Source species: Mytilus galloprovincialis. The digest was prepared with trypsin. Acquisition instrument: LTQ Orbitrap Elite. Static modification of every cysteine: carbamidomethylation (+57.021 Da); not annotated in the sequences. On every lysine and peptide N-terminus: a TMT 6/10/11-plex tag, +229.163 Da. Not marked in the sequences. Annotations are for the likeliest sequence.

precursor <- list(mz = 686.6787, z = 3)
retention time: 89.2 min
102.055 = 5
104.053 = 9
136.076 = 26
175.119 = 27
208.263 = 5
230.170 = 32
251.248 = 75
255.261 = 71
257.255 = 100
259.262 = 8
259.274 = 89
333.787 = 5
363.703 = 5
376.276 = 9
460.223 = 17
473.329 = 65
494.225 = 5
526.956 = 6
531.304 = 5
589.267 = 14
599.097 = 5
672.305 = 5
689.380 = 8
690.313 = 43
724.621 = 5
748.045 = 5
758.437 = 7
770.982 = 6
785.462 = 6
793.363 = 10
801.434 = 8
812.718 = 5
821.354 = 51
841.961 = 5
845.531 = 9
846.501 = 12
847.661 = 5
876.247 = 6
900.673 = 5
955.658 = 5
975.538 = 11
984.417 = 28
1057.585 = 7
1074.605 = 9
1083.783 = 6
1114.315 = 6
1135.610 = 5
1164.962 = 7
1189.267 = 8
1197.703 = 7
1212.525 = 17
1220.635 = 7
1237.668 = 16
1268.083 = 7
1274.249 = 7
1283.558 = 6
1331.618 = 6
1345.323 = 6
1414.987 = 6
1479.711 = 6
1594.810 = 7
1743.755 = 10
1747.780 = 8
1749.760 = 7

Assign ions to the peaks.
mz,ion
175.119,y1+
846.501,y5+
975.538,y6+
1074.605,y7+
1237.668,y8+
460.223,b2+
589.267,b3+
690.313,b4+
821.354,b5+
984.417,b6+
1212.525,b8+
1283.558,b9+
758.437,y4-NH3+
1057.585,y7-NH3+
1220.635,y8-NH3+
672.305,b4-H2O+
793.363,a5+
102.055,E immonium
104.053,M immonium
136.076,Y immonium
230.170,cleaved tag

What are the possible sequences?
DDETMYVEAQKDR - 0.99

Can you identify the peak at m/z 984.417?
The peak at m/z 984.417 is assigned to b6+, which represents the first 6 residues (DDETMY), charge 1+.

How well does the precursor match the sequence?
m/z calculated: 686.6786. Resulting error: +0.1 ppm.